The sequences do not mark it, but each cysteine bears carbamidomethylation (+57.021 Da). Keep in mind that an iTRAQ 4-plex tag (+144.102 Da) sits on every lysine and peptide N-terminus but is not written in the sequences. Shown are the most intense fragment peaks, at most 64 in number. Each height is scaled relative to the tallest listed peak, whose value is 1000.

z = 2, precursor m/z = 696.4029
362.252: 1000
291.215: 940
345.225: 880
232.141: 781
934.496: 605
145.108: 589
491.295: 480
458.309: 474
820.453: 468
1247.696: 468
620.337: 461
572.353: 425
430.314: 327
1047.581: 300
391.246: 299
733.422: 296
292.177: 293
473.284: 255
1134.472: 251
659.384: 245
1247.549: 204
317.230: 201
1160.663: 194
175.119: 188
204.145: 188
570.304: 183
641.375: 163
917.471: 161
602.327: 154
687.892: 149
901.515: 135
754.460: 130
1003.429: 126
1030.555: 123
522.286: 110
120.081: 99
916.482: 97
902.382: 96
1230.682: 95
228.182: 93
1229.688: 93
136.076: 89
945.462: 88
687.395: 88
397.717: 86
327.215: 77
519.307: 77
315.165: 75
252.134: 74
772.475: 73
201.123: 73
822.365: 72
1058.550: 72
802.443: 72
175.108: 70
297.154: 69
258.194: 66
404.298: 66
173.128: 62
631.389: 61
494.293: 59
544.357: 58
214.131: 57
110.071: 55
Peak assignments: y1+ +K = 291.22; y2+ +A = 362.25; y3+ +E = 491.30; y4+ +E = 620.34; y5+ +L = 733.42; y6+ +S = 820.45; y7+ +N = 934.50; y8+ +L = 1047.58; y9+ +L = 1160.66; b1+ +S = 232.14; b2+ +L = 345.23; b3+ +L = 458.31; b4+ +N = 572.35; b5+ +S = 659.38; b6+ +L = 772.48; b7+ +E = 901.52; b8+ +E = 1030.56; y3-H2O+ = 473.28; y4-H2O+ = 602.33; y6-H2O+ = 802.44; y7-H2O+ = 916.48; y7-NH3+ = 917.47; b2-H2O+ = 327.22; b5-H2O+ = 641.38; b6-H2O+ = 754.46; a1+ = 204.15; a2+ = 317.23; a3+ = 430.31; a4+ = 544.36; a5+ = 631.39; precursor-H2O++ = 687.40; precursor-NH3++ = 687.89; internal SL-CO = 173.13; internal SL = 201.12; internal LNS-H2O = 297.15; internal LNS = 315.17; tag ion = 145.11
Top hit: SLLNSLEEAK [99%]
Modifications: only the fixed ones
Molecular formula: C55[13C]6H106N14[15N]2O20
Precursor error: +0.1 ppm
Explained intensity: 76%
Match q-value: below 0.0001
Order not shown by the fragments: none

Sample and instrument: The sample was prepared from Mus musculus. Recorded for this sample: material: sperm; itraq mix: Cmtm4 knockout and wild type. Proteins were subjected to digestion with trypsin. Tandem mass spectra were obtained on Q Exactive.